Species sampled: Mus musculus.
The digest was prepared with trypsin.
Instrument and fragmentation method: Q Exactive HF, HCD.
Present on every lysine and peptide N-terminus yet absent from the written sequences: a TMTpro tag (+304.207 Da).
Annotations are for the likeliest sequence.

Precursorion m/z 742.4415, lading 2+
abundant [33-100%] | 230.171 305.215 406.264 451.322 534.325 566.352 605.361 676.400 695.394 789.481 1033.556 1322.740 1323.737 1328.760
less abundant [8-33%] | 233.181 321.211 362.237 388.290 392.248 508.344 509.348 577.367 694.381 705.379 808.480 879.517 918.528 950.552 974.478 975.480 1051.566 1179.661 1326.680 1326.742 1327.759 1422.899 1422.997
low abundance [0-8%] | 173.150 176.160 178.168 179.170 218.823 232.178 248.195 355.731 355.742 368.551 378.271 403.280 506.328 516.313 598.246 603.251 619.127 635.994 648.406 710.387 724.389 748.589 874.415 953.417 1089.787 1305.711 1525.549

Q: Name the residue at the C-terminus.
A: The residue is lysine (K).

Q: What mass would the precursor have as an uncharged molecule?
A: Taking the proton mass 1.00728 off the m/z and then multiplying by 2 gives 1482.868 Da.

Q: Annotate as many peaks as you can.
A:
* 451.322 = y1 +K
* 566.352 = y2 +D
* 695.394 = y3 +E
* 808.480 = y4 +L
* 879.517 = y5 +A
* 950.552 = y6 +A
* 406.264 = b1 +T
* 534.325 = b2 +Q
* 605.361 = b3 +A
* 676.400 = b4 +A
* 789.481 = b5 +L
* 918.528 = b6 +E
* 1033.556 = b7 +D
* 516.313 = b2-H2O
* 378.271 = a1
* 506.328 = a2
* 577.367 = a3
* 648.406 = a4
* 305.215 = tag ion

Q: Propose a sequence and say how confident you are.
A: TQAALEDK 99%

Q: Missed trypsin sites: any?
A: None were missed.

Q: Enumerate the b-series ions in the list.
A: b1, b2, b3, b4, b5, b6 and b7.

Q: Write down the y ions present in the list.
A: y1, y2, y3, y4, y5 and y6.

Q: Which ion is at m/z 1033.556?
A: m/z 1033.556: b7, the first 7 residues (TQAALED), charge 1+.